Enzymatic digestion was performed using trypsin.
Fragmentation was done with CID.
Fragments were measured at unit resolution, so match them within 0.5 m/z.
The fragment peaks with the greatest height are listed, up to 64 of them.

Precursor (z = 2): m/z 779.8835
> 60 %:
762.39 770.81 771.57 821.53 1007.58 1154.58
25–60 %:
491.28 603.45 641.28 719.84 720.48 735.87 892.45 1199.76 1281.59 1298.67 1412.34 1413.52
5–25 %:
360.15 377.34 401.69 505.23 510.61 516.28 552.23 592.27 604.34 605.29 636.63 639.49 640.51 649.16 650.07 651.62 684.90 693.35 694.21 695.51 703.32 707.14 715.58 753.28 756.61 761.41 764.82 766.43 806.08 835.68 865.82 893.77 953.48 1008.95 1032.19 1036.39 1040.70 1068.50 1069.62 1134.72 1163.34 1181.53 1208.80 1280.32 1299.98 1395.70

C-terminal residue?
Lysine, written K.

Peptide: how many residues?
14 residues.

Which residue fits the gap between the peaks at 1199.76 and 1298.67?
Observed difference: 98.91. Matching residue: valine (V). Residue mass: 99.07.

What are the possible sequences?
FGSLFDATQTMVNK [99%]

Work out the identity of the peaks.
p-18^2	770.81
y9	1007.58
y10	1154.58
y7	821.53
y8	892.45
y4	491.28
b11	1199.76
b12	1298.67
b12-17	1281.59
y6	720.48
b11-18	1181.53
y5	592.27
y3	360.15
b10	1068.50
y6-17	703.32
a6	639.49
b13-17	1395.70
a4	377.34
b5	552.23

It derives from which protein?
Glyceraldehyde-3-phosphate dehydrogenase (SAMN02745229_03712, A0A1M6EF42, Butyrivibrio fibrisolvens), residues 295 to 308 (other genes whose proteins hold it: 1).

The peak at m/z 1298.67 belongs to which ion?
Assignment for m/z 1298.67: b12, i.e. the first 12 residues (FGSLFDATQTMV), charge 1+.

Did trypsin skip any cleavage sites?
Count: 0.

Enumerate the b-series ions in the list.
b5, b10, b11 and b12.